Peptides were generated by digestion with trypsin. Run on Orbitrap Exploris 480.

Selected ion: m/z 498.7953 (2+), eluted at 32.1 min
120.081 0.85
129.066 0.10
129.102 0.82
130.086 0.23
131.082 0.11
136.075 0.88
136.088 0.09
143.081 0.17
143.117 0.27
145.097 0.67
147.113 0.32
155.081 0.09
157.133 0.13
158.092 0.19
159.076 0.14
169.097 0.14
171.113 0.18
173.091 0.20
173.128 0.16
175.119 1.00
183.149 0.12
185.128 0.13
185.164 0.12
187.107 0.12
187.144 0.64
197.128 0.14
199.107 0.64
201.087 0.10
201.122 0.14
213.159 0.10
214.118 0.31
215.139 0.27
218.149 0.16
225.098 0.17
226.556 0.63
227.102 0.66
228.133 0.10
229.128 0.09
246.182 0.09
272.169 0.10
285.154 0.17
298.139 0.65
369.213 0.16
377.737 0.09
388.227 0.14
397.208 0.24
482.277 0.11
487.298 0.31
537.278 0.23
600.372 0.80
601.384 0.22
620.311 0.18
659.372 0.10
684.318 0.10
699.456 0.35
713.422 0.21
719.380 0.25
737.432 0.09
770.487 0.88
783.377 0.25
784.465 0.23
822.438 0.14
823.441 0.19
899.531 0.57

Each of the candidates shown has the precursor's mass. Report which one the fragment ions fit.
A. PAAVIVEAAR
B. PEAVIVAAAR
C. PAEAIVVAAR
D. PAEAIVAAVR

Result: B, PEAVIVAAAR. b and y ions matched to peaks: 3 for A, 9 for B, 5 for C and 5 for D.

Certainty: near certain
Annotated peaks: y1-NH3 = 158.09, y1 = 175.12, a2 = 199.11, internal-AAA = 214.12, b2 = 227.10, y2-NH3 = 229.13, b3 = 298.14, a4 = 369.21, y4 = 388.23, b4 = 397.21, y5 = 487.30, y7 = 699.46, y8 = 770.49, y9 = 899.53